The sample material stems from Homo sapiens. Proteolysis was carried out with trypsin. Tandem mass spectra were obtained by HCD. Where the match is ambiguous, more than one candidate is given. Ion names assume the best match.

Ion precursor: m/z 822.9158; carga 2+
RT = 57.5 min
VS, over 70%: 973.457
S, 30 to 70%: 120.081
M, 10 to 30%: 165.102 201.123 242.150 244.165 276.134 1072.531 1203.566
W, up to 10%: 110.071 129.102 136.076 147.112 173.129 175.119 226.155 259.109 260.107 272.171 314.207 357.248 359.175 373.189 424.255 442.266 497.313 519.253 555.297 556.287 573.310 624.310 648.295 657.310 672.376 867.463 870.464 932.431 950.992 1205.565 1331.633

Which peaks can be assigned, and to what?
* 175.119 = y1 +R
* 519.253 = y5
* 648.295 = y6 +E
* 973.457 = y9 +PLD
* 1072.531 = y10 +V
* 1203.566 = y11 +M
* 1331.633 = y12 +Q
* 201.123 = b2 +SL
* 314.207 = b3 +L
* 442.266 = b4 +Q
* 573.310 = b5 +M
* 672.376 = b6 +V
* 657.310 = y12-H2O²⁺
* 424.255 = b4-H2O
* 555.297 = b5-H2O
* 173.129 = a2
* 242.150 = int. LQ
* 260.107 = int. QM
* 359.175 = int. QMV
* 373.189 = int. LQM

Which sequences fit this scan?
SLLQMVPLDEGASER
P(correct): 0.99
Close rivals: -

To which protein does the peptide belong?
Inositol polyphosphate 5-phosphatase OCRL (OCRL, Q01968), residues 716 to 730.

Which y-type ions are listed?
y1, y5, y6, y9, y10, y11 and y12.

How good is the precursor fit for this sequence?
The calculated m/z is 822.9167, so the error is -1.1 ppm.